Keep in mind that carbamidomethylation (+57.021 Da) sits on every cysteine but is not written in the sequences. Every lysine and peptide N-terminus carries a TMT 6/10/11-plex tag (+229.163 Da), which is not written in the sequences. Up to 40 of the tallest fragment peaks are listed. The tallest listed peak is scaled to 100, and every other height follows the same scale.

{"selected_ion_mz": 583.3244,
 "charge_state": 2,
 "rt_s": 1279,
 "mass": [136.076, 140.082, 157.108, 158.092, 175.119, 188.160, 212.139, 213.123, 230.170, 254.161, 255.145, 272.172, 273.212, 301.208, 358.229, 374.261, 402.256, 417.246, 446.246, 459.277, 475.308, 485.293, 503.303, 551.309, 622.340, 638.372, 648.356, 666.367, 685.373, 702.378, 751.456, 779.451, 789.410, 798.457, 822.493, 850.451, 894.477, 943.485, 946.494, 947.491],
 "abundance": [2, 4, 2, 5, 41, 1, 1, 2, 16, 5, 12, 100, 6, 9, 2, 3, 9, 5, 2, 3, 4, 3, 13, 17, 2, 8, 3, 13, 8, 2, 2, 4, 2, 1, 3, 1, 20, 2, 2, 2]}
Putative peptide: ATTYIDPR [99%]
Modified residues: only the fixed ones
Monoisotopic mass: 1164.6342 Da
Source protein: E3 ubiquitin-protein ligase (Itch, A0A0G2K9T1)
Location: 464-471
Order taken from the database: none
Ion assignments: 136.076 (immonium Y); 157.108 (y1-H2O); 158.092 (y1-NH3); 175.119 (y1); 230.170 (intact tag); 254.161 (y2-H2O); 255.145 (y2-NH3); 272.172 (y2); 273.212 (a1); 301.208 (b1); 374.261 (a2); 402.256 (b2); 475.308 (a3); 485.293 (b3-H2O); 503.303 (b3); 638.372 (a4); 648.356 (b4-H2O); 666.367 (b4); 751.456 (a5); 779.451 (b5); 894.477 (b6)

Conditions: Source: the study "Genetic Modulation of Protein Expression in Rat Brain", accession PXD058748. This sample is of Rattus norvegicus origin. Sample conditions: material: whole brain. Digested with trypsin. The measurements used Orbitrap Fusion as the mass spectrometer and HCD for fragmentation.